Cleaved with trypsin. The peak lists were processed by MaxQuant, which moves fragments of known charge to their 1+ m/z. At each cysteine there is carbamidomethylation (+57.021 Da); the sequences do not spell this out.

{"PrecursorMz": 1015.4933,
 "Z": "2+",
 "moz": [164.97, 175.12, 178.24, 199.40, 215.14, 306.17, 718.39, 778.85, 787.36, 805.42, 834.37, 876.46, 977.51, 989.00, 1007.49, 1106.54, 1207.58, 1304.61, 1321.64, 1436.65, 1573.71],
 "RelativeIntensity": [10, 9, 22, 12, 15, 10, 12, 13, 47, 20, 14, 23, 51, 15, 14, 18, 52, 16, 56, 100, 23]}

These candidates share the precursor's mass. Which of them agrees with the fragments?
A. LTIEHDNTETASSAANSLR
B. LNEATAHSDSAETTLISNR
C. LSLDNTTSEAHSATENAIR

LTIEHDNTETASSAANSLR (A).

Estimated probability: 0.99
Fragment annotation: 1436.65 y_14; 1321.64 y_13; 1207.58 y_12; 977.51 y_10; 787.36 y_15^2; 1573.71 y_15; 876.46 y_9; 805.42 y_8; 1106.54 y_11; 1304.61 y_13-17; 215.14 b_2; 778.85 y_15-17^2; 718.39 y_7; 175.12 y_1